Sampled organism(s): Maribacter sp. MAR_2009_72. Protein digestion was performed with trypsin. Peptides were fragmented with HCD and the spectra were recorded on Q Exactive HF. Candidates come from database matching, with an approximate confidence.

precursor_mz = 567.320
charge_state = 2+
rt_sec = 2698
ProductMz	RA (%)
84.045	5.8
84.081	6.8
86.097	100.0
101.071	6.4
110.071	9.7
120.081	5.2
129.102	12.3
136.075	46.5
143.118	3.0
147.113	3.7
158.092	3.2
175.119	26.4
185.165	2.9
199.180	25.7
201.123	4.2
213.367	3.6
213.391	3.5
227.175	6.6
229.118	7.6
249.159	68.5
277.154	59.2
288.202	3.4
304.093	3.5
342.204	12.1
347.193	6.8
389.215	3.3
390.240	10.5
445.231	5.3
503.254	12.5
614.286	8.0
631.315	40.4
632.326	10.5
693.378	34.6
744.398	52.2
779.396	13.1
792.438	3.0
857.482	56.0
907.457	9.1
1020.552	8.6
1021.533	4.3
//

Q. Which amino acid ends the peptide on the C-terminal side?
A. Arginine, R.

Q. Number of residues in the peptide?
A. 9 amino acid residues.

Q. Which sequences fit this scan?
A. LYIIQNVDR
Match probability: 0.99
Close rivals: none close

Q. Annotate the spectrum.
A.
  84.045 Q-17 immonium
  86.097 L/I immonium
  101.071 Q immonium
  136.075 Y immonium
  158.092 y(1)-17
  175.119 y(1)
  199.180 internal II-28
  227.175 internal II
  249.159 a(2)
  277.154 b(2)
  389.215 y(3)
  390.240 b(3)
  503.254 y(4)
  614.286 y(5)-17
  631.315 y(5)
  744.398 y(6)
  857.482 y(7)
  1020.552 y(8)

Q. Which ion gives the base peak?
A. The peak at m/z 86.097 comes from L/I immonium, that is, the immonium ion of leucine or isoleucine.

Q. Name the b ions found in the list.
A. b2 and b3.

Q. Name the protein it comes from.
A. DNA helicase RecQ (recQ, A0ABU7IZQ3, Maribacter cobaltidurans), residues 637 to 645.

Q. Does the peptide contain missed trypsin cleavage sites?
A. Missed sites: 0.